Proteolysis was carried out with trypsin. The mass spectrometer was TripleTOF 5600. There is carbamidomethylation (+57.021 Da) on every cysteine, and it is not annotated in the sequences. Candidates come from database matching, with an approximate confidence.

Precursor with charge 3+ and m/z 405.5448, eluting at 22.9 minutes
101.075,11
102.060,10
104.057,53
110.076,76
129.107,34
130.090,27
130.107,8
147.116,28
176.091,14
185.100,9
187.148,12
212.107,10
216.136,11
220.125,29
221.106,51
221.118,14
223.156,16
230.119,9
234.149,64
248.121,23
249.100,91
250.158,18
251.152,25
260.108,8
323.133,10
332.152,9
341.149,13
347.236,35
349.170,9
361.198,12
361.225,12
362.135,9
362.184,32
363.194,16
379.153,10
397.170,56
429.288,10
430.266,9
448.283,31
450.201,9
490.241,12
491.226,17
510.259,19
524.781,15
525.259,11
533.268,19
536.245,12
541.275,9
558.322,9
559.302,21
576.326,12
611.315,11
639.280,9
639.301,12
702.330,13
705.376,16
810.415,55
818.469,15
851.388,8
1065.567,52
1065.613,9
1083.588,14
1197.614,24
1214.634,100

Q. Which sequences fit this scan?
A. MQHLEQTLSK (99%)

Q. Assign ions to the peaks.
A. 1214.63 p | 234.15 y2 | 397.17 b3 | 104.06 imm M | 1065.57 y9-H2O | 347.24 y3 | 448.28 y4 | 147.12 y1 | 130.09 y1-NH3 | 559.30 y5-NH3 | 510.26 b4 | 705.38 y6 | 818.47 y7 | 1083.59 y9 | 576.33 y5 | 639.30 b5 | 216.14 y2-H2O | 379.15 b3-H2O | 430.27 y4-H2O | 558.32 y5-H2O | 260.11 b2 | 851.39 b7-NH3